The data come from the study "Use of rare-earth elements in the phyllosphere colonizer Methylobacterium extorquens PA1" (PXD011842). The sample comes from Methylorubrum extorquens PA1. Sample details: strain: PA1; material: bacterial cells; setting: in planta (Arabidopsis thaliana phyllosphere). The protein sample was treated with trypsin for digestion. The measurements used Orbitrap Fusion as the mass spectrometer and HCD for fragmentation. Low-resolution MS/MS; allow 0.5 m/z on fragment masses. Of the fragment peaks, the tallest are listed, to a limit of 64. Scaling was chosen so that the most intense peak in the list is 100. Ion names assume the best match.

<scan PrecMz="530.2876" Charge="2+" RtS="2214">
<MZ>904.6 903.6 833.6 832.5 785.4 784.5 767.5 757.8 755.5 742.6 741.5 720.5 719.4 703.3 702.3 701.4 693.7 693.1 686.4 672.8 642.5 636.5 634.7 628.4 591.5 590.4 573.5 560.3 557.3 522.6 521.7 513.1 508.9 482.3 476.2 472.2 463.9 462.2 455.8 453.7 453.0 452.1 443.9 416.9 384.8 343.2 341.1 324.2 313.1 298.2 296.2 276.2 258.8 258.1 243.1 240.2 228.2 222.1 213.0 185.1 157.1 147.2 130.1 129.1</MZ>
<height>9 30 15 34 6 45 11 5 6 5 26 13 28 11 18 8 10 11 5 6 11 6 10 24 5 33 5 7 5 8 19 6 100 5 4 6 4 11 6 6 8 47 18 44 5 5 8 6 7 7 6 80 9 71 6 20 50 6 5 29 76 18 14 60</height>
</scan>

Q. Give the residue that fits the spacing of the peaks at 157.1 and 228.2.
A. The difference is 71.1, which corresponds to alanine (A), residue mass 71.0.

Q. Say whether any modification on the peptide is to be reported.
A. Yes. Modification list: carbamylation on the N-terminus.

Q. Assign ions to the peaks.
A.
* 129.1 = a1
* 147.2 = y1
* 157.1 = b1
* 228.2 = b2
* 276.2 = y2
* 416.9 = y7 2+
* 462.2 = y4
* 590.4 = y5
* 591.5 = y5 M+1
* 701.4 = y6-H2O
* 702.3 = y6-NH3
* 719.4 = y6
* 720.5 = y6 M+1
* 767.5 = b7-NH3
* 784.5 = b7
* 785.4 = b7 M+1
* 832.5 = y7
* 833.6 = y7 M+1
* 903.6 = y8
* 904.6 = y8 M+1

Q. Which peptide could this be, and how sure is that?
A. [+43.0058]-LALEKADEK
Posterior probability: 85%